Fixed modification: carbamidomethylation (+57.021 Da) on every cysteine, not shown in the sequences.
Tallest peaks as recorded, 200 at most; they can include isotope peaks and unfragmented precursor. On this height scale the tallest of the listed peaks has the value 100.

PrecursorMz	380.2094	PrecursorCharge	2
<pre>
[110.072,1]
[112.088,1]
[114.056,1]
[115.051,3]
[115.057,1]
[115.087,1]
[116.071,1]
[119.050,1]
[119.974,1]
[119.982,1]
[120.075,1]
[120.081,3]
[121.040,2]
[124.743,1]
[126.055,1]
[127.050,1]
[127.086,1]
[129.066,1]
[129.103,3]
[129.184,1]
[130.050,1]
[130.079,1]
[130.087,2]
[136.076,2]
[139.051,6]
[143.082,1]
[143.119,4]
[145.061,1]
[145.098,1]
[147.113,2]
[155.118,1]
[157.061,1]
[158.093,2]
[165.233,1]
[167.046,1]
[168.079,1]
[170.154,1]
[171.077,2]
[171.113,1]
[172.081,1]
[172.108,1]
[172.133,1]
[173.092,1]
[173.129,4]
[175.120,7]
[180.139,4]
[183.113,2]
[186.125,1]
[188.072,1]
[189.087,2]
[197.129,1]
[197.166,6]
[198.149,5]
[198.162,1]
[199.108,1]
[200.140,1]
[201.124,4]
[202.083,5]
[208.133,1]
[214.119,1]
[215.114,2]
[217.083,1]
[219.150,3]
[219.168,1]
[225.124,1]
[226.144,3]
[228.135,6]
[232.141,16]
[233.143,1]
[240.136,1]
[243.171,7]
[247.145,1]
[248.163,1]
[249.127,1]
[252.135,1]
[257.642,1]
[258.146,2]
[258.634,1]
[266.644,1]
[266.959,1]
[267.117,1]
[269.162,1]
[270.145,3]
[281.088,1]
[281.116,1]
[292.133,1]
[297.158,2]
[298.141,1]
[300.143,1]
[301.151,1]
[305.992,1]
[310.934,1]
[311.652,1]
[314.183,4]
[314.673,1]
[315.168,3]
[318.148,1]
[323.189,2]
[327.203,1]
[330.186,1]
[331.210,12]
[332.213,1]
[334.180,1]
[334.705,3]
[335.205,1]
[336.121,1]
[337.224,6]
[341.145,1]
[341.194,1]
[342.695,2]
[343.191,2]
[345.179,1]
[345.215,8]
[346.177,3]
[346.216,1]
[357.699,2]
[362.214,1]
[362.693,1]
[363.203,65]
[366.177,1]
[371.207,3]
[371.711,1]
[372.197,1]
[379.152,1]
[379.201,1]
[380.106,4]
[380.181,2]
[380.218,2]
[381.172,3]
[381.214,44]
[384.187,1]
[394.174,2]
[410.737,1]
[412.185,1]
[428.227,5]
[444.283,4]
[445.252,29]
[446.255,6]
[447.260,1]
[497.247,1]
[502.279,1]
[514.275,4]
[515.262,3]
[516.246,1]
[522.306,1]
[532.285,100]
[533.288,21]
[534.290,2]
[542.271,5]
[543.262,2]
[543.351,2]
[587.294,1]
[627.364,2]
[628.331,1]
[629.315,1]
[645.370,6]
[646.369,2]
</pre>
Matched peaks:
112.088  Imm-R-NH3
115.051  b2+
143.119  int GL-CO
158.093  y1-NH3+
171.113  int GL
173.129  int LS-CO
175.120  y1+
183.113  int LS-H2O
186.125  int NV-CO
200.140  a3+
201.124  int LS
202.083  int SN
214.119  int NV
215.114  y2-NH3+
228.135  b3+
232.141  y2+
233.143  y2+ 13C
240.136  int GLS-H2O
257.642  y5-H2O++
258.146  int GLS
266.644  y5++
297.158  b4-H2O+
301.151  int SNV
314.183  y3-NH3+
314.673  y6-NH3++
315.168  b4+
323.189  y6++
331.210  y3+
332.213  y3+ 13C
342.695  y7-H2O++
371.207  precursor-H2O++
371.711  precursor-H2O++ 13C
412.185  b5-NH3+
428.227  y4-NH3+
445.252  y4+
446.255  y4+ 13C
447.260  y4+ 13C2
514.275  y5-H2O+
515.262  y5-NH3+
532.285  y5+
533.288  y5+ 13C
534.290  y5+ 13C2
627.364  y6-H2O+
645.370  y6+
646.369  y6+ 13C
Match: GGLSNVGR
Probability correct: 0.99
Elemental formula: C30H54N12O11 | Theoretical neutral mass: 758.4035 Da | Mass error: +1.0 ppm | Share of listed intensity explained: 52% | Protein match: Vitrin (VIT, Q6UXI7) | Residues: 367-374 | Residues whose order the peaks leave open: none

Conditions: The specimen is from Homo sapiens. The proteins were cleaved with trypsin. Dissociation method: HCD.